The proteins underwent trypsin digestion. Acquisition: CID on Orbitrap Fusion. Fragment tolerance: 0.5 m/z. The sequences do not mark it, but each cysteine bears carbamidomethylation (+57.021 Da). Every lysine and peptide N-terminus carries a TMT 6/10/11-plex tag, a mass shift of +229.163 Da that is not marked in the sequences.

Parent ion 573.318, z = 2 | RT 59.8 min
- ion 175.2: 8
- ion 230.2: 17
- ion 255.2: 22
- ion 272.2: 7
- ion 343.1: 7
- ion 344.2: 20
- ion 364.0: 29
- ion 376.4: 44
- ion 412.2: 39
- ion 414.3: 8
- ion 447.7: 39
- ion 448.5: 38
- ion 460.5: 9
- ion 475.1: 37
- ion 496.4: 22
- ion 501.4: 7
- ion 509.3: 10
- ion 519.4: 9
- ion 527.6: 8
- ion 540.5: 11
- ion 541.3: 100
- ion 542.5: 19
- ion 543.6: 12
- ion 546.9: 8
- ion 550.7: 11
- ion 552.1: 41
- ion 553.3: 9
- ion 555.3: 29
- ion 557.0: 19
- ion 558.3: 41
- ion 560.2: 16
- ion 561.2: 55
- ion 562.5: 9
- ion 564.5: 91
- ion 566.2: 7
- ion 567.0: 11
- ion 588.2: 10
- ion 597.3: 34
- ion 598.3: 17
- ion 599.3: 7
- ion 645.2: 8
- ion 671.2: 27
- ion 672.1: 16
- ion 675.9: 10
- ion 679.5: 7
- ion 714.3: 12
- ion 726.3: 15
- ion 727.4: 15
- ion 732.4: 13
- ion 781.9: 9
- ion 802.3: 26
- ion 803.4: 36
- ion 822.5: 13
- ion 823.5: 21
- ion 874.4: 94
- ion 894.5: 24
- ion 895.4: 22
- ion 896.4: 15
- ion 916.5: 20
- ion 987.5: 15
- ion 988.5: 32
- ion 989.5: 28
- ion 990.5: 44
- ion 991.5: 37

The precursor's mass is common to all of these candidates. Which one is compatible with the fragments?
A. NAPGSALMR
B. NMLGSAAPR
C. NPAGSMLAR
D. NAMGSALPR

B
Looking at matched b and y ions, we get 4 for A, 15 for B, 3 for C and 6 for D.

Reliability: high
Peak assignments: 175.2 (y1), 272.2 (y2), 343.1 (y3), 344.2 (b1), 414.3 (y4), 475.1 (b2), 558.3 (y6), 560.2 (a3), 564.5 (precursor-H2O(2+)), 588.2 (b3), 645.2 (b4), 671.2 (y7), 714.3 (b5-H2O), 732.4 (b5), 802.3 (y8), 803.4 (b6), 874.4 (b7)